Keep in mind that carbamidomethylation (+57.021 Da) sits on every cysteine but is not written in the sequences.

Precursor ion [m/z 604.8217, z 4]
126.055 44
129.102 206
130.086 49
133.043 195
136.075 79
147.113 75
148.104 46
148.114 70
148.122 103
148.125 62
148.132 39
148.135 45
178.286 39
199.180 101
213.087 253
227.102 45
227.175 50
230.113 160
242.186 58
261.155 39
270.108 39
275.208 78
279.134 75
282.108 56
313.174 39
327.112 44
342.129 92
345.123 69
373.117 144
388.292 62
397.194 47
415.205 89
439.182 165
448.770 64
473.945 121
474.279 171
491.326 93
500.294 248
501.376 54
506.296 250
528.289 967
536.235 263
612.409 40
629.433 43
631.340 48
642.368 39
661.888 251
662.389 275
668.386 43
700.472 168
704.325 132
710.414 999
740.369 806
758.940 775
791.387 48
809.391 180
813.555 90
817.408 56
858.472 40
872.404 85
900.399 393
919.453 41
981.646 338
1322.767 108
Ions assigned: 147.11 -> y1 +K, 275.21 -> y2 +K, 388.29 -> y3 +L, 501.38 -> y4 +L, 629.43 -> y5 +Q, 700.47 -> y6 +A, 813.56 -> y7 +I, 981.65 -> y9 +PA, 491.33 -> y9^2+, 1322.77 -> y12 +PED, 661.89 -> y12^2+, 710.41 -> y13^2+ +P, 473.95 -> y13^3+, 758.94 -> y14^2+ +P, 506.30 -> y14^3+, 415.21 -> b4, 528.29 -> b5 +L, 313.17 -> b6^2+ +P, 740.37 -> b7 +D, 900.40 -> b8 +C, 129.10 -> y1-H2O, 130.09 -> y1-NH3, 612.41 -> y5-NH3, 397.19 -> b4-H2O, 500.29 -> a5, 872.40 -> a8, 199.18 -> internal LL-CO, 213.09 -> internal PD, 227.10 -> internal PE, 227.18 -> internal LL, 242.19 -> internal LK, 342.13 -> internal PED, 373.12 -> internal PDC, 439.18 -> internal PPED, 536.24 -> internal PPPED, 133.04 -> immonium C(cam), 474.28 -> y13^3+ M+1, 662.39 -> y12^2+ M+1
Call: RNGSLPDCPPPEDPAIAQLLKK
Assignment confidence: 99%
PTMs: only the fixed ones | Molecular formula: C105H174N30O33S | Theoretical neutral mass: 2415.2580 Da | Precursor error: -0.1 ppm | Share of listed intensity explained: 83% | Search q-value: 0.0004 | Protein: Phosphoinositide 3-kinase regulatory subunit 4 (PIK3R4, Q99570) | Residues: 752-773 | Taxon: Homo sapiens | Stretches of unproven order: R1-S4, P11-D13, P14-A15

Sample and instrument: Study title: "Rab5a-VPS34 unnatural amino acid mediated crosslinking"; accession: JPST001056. Sample: Homo sapiens. Conditions of this sample: material: SDS-PAGE gel band of crosslinked product (~126 kDa); treatment: crosslinking with Rab5a(Q79L)-GTP carrying BrCO6K at position 84; crosslinking partner: VPS34 complex II. Digested with trypsin. Source instrument: Orbitrap Fusion Lumos.